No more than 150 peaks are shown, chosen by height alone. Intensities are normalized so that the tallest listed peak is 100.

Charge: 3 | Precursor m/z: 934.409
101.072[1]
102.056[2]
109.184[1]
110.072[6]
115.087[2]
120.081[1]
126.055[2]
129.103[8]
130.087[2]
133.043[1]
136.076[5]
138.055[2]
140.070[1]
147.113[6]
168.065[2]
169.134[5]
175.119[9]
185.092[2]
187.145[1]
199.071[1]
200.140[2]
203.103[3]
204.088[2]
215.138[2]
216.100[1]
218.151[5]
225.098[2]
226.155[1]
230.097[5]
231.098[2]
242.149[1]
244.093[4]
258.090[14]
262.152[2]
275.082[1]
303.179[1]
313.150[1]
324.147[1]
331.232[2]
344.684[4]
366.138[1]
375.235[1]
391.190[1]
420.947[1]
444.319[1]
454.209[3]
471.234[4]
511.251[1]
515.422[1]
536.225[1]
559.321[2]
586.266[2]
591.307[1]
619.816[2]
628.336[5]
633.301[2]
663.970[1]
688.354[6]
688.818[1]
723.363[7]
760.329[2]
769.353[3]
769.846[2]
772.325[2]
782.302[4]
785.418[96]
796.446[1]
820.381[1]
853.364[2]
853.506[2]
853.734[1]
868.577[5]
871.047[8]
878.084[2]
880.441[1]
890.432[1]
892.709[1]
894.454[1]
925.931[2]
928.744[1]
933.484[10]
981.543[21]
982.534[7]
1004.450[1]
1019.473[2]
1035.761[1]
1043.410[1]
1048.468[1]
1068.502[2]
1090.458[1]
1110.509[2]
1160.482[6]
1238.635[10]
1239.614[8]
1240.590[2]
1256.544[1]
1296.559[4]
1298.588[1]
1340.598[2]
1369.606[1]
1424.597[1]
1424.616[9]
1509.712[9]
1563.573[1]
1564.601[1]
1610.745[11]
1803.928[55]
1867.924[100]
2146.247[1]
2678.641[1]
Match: HSFVDGESTEAC[Carbamidomethyl]NEPC[Carbamidomethyl]PVPPSELSR - 0.99
Theoretical neutral mass: 2800.2069 Da; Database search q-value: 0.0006; Measured neutral mass: 2800.205 Da; Stretches of unproven order: H1-S2, F3-V4, G6-E7, S8-A11, C12-E14, P15-C16, P17-V18, S21-E22
Fragment matches:
| m/z | ion |
|---|---|
| 175.119 | y1 |
| 262.152 | y2 |
| 375.235 | y3 |
| 591.307 | y5 |
| 688.354 | y6 |
| 344.684 | y6²⁺ |
| 785.418 | y7 |
| 981.543 | y9 |
| 1238.635 | y11 |
| 619.816 | y11²⁺ |
| 225.098 | b2 |
| 471.234 | b4 |
| 586.266 | b5 |
| 772.325 | b7 |
| 1160.482 | b11 |
| 1563.573 | b14 |
| 782.302 | b14²⁺ |
| 536.225 | b10-H2O²⁺ |
| 928.744 | prec-NH3³⁺ |
| 454.209 | internal PC[Carbamidomethyl]PV |
| 102.056 | Imm-E |
| 110.072 | Imm-H |
| 120.081 | Imm-F |
| 133.043 | Imm-C(cam) |

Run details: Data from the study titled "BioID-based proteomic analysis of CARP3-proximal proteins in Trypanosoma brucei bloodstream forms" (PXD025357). The sample derives from Trypanosoma brucei. enzyme=trypsin. The mass spectrometer used for acquisition was Q Exactive. Processing: isotope clusters collapsed and converted to charge 1; other peaks left as measured.